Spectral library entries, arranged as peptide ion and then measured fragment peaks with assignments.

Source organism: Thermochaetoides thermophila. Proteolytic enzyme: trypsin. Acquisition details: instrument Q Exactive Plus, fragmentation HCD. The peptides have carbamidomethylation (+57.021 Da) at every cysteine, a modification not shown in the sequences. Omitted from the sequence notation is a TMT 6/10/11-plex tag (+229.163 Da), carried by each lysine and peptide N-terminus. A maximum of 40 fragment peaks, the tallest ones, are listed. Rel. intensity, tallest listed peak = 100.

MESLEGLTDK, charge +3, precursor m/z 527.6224
102.0547 = 8 [immonium E]
143.1175 = 8
149.5597 = 4
217.0813 = 4 [int ES]
230.1695 = 15 [intact tag]
296.6780 = 5 [y3^2]
361.2095 = 5 [b1]
372.7252 = 7 [y5-H2O^2]
376.2745 = 65 [y1]
407.7642 = 8
456.2906 = 46
475.3428 = 6
486.7956 = 4
490.2527 = 14 [b2]
491.3012 = 68 [y2]
543.3382 = 7
549.2885 = 4 [a3]
559.2735 = 13 [b3-H2O]
574.3384 = 4 [y3-H2O]
577.2840 = 54 [b3]
591.3460 = 5
592.3489 = 98 [y3]
596.3602 = 4
599.8809 = 4
602.3337 = 5
604.3856 = 9
662.3733 = 12 [a4]
672.3575 = 8 [b4-H2O]
690.3679 = 52 [b4]
705.4332 = 5 [y4]
717.4696 = 5
744.4444 = 9 [y5-H2O]
762.4549 = 15 [y5]
791.4152 = 7 [a5]
814.5228 = 10
819.4106 = 35 [b5]
858.4219 = 4 [b6-H2O]
876.4316 = 100 [b6]
961.5209 = 4 [a7]
989.5161 = 8 [b7]
Certainty: near certain, 99%